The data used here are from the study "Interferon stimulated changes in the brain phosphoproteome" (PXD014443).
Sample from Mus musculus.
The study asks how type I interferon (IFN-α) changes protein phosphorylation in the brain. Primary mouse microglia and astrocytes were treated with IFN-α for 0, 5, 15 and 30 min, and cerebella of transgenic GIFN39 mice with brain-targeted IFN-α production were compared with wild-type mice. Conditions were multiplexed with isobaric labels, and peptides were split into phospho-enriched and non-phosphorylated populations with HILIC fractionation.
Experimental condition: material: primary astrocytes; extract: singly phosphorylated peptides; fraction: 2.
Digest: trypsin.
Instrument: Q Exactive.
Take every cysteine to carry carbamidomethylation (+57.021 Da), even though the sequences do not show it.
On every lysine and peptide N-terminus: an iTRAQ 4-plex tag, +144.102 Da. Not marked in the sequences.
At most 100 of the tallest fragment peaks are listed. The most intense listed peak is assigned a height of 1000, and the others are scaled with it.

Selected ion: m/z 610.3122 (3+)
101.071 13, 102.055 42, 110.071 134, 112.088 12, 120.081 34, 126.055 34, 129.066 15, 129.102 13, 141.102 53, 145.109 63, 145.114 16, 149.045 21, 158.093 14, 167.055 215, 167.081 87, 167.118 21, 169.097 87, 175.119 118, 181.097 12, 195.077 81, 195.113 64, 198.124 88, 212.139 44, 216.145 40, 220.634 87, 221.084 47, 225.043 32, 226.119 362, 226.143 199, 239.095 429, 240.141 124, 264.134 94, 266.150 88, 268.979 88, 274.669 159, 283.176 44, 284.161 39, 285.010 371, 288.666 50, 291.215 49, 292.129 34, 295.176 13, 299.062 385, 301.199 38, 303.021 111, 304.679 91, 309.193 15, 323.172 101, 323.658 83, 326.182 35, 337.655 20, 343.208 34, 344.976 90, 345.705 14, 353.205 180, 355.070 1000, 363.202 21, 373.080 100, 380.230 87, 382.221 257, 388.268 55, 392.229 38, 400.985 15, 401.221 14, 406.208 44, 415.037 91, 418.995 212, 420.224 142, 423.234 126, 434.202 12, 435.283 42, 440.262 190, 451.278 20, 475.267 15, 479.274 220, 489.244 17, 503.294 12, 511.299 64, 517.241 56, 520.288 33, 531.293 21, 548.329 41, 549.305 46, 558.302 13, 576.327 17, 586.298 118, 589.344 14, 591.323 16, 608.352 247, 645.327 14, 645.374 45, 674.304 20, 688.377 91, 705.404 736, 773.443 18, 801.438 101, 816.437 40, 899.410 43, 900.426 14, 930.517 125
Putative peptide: APS[Phospho]PPPQPQPPAPPAR
How sure: firm
Competing matches: none
Mods: phosphorylation on S3
Formula: C77[13C]3H126N22[15N]O24P
Monoisotopic mass: 1827.9155 Da
Intensity explained: 35%
Protein: Pleckstrin homology domain-containing family G member 2 (Plekhg2, Q6KAU7)
Protein positions: 1275-1290
Annotated peaks: 101.071: imm Q; 112.088: imm R-NH3; 145.109: cleaved tag; 158.093: y1-NH3; 175.119: y1; 216.145: b1; 220.634: y4^2; 266.150: internal-PPA; 304.679: y6^2; 323.172: internal-PPQ; 326.182: y3-NH3; 343.208: y3; 353.205: y7^2; 363.202: internal-PPAP; 382.221: b3-H3PO4; 420.224: internal-PPPQ; 423.234: y4-NH3; 440.262: y4; 479.274: b4-H3PO4; 511.299: y5; 531.293: internal-PPAPPA; 576.327: b5-H3PO4; 591.323: y6-NH3; 608.352: y6; 674.304: b5; 688.377: y7-NH3; 705.404: y7; 801.438: b7-H3PO4; 816.437: y8-NH3; 899.410: b7; 930.517: y9